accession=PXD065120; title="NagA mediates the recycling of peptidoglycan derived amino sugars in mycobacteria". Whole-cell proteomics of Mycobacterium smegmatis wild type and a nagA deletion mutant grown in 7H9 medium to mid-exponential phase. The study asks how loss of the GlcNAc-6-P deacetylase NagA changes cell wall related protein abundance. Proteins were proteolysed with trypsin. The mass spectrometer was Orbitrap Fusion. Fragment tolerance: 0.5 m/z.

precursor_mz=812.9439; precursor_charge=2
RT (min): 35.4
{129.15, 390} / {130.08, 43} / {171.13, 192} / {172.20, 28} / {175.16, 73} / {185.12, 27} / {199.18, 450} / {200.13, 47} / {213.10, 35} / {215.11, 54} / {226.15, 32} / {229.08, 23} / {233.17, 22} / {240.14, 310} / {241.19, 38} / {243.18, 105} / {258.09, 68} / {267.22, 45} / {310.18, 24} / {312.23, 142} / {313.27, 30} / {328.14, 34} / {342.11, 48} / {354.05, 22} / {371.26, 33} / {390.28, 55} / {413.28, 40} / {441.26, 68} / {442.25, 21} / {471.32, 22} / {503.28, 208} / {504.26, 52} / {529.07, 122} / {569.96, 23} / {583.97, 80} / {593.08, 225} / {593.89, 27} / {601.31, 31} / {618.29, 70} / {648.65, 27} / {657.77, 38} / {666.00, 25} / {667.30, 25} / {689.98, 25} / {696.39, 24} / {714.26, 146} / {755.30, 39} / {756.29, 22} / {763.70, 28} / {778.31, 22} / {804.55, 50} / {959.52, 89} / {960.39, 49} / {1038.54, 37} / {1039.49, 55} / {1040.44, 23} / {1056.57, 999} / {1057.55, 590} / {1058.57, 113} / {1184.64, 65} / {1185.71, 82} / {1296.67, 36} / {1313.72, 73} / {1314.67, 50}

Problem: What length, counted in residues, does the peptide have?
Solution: 15 amino acid residues.

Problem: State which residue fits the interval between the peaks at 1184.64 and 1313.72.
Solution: The gap amounts to 129.08; the matching residue is glutamate (E) at residue mass 129.04.

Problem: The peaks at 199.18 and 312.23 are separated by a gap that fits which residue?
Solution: Taking the difference yields 113.05, in agreement with leucine or isoleucine (L/I), residue mass 113.08.

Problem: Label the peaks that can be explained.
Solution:
- y1 +R, 175.16
- y4 +GSA, 390.28
- y5 +L, 503.28
- y6 +D, 618.29
- y9 +FGH, 959.52
- y10 +P, 1056.57
- y10²⁺, 529.07
- y11 +K, 1184.64
- y11²⁺, 593.08
- y12 +E, 1313.72
- y13²⁺ +I, 714.26
- b2 +VV, 199.18
- b3 +I, 312.23
- b4 +E, 441.26
- y2-NH3, 229.08
- y6-NH3, 601.31
- y10-H2O, 1038.54
- y10-NH3, 1039.49
- y12-NH3, 1296.67
- a2, 171.13
- a4, 413.28
- b4 M+1, 442.25
- y5 M+1, 504.26
- y9 M+1, 960.39
- y10-NH3 M+1, 1040.44
- y10 M+1, 1057.55
- y12 M+1, 1314.67

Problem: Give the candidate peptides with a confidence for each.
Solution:
#1 VVIEKPFGHDLGSAR	very strong, 99%